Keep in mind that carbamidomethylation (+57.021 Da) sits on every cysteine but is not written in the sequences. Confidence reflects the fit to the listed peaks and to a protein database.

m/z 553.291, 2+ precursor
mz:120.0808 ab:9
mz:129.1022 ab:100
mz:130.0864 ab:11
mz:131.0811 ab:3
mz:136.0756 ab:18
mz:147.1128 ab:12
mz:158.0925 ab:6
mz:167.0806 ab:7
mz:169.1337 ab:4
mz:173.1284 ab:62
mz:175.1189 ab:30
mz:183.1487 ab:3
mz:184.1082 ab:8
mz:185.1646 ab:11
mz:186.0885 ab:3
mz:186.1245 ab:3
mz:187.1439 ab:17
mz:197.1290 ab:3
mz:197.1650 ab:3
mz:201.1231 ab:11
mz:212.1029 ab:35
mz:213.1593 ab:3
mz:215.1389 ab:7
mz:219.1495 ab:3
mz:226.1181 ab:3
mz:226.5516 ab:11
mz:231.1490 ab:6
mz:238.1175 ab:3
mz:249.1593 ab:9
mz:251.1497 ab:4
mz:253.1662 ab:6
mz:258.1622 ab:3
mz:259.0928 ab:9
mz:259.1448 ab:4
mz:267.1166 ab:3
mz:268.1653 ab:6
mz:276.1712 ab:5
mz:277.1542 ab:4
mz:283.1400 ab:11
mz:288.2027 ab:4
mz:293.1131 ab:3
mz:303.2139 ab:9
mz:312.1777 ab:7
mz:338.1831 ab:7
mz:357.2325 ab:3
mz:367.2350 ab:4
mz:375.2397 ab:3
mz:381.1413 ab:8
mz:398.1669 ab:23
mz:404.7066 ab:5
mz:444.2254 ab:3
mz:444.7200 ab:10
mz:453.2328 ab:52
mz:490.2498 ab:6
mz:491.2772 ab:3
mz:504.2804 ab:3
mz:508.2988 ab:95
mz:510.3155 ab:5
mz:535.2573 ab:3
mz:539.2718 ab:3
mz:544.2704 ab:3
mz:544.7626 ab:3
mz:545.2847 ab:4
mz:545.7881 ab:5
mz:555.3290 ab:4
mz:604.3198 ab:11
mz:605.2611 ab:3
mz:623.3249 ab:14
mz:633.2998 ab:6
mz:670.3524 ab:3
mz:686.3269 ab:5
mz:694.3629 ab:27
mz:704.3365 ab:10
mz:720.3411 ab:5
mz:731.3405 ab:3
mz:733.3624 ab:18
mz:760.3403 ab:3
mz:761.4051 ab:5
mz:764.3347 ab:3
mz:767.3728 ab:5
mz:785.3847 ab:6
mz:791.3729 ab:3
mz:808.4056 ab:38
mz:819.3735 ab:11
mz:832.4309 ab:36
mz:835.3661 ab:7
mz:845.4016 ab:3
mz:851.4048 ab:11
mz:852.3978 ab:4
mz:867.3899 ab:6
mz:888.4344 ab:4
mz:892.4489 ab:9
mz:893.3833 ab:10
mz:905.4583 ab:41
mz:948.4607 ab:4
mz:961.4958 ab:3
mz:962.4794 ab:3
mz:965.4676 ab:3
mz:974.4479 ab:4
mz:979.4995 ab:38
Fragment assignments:
ion	m/z
y1	175.1189
y2	312.1777
y4	508.2988
y5	623.3249
y6	694.3629
y7	808.4056
y7 2+	404.7066
y8	905.4583
y8 2+	453.2328
b2	201.1231
y1-NH3	158.0925
y4-NH3	491.2772
y7-NH3	791.3729
y8-NH3	888.4344
y8-H2O 2+	444.2254
y8-NH3 2+	444.7200
a2	173.1284
int(PNA)	283.1400
int(PNAD)	398.1669
Match: SLPNADPVHR
Posterior probability: 0.99
Modifications: none
Chemical formula: C47H76N16O15
Calculated monoisotopic mass: 1104.5676 Da
Matched intensity: 40%
Bonds covered: 7 of 9
Protein match: ATP-dependent zinc metalloprotease FtsH (ftsH, H9UAJ7)
Precursor neutral mass: 1104.567 Da

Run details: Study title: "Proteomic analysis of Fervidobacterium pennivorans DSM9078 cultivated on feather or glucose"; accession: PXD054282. Sample: Fervidobacterium pennivorans DSM 9078. The protease here was trypsin. The experiment used Orbitrap Exploris 480 as its mass spectrometer.